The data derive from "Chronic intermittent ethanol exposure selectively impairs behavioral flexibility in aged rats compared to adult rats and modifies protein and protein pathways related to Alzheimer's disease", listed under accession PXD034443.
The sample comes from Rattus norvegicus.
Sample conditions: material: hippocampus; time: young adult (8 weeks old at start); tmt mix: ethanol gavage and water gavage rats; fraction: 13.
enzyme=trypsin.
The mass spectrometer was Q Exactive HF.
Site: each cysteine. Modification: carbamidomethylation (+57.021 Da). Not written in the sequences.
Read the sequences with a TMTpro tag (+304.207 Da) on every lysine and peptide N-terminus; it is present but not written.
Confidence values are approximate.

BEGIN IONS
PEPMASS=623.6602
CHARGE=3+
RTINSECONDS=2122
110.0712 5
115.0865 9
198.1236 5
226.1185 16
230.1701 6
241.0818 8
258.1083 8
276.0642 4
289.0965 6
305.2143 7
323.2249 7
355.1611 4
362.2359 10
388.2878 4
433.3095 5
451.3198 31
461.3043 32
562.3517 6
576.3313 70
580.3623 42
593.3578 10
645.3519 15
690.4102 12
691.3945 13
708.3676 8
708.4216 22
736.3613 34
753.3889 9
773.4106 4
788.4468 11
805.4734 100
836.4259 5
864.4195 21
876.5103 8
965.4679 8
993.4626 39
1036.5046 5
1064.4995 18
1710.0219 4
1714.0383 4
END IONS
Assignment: GVDCQEAPQEK
How sure: 0.99
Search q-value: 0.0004; Protein match: Transcriptional regulator ATRX (Atrx, A0A8I6GFB1); Protein positions: 594-604
Assigned peaks: 805.4734 = y4+, 576.3313 = b3+, 580.3623 = y2+, 993.4626 = b6+, 736.3613 = b4+, 461.3043 = b2+, 451.3198 = y1+, 708.4216 = y3+, 864.4195 = b5+, 1064.4995 = b7+, 226.1185 = int PQ, 691.3945 = y3-NH3+, 690.4102 = y3-H2O+, 788.4468 = y4-NH3+, 362.2359 = b1+, 965.4679 = a6+, 708.3676 = a4+, 876.5103 = y5+, 258.1083 = int QE, 305.2143 = cleaved tag, 562.3517 = y2-H2O+, 289.0965 = int CQ, 198.1236 = int PQ-CO, 836.4259 = a5+, 1036.5046 = a7+, 433.3095 = a2+, 355.1611 = int PQE, 276.0642 = int DC